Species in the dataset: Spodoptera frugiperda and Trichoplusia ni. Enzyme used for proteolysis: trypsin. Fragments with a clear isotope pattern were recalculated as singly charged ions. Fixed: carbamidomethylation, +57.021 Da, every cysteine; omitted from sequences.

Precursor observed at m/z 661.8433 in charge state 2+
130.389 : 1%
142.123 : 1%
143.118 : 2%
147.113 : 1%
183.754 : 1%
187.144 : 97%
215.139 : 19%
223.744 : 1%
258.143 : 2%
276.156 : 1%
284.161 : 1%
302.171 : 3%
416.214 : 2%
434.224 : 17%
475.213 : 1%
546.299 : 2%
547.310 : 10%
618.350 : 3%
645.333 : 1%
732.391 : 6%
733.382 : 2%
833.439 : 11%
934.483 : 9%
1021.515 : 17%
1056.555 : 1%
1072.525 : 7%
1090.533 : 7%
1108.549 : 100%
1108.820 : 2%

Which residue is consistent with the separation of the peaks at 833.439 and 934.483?
Difference 101.044, in line with threonine (T) (residue mass 101.048).

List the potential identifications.
TISSTTNAIGTEK
Chance of being right: 0.99

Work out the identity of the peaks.
y1	147.113
a2	187.144
b2	215.139
y2-18	258.143
y2	276.156
b3-18	284.161
b3	302.171
y4-18	416.214
y4	434.224
y5	547.310
y6	618.350
y7	732.391
y8	833.439
y9	934.483
y10	1021.515
y11-18	1090.533
y11	1108.549

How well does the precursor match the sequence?
The calculated m/z comes out at 661.8435, for an error of -0.4 ppm.

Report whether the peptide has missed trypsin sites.
There are none.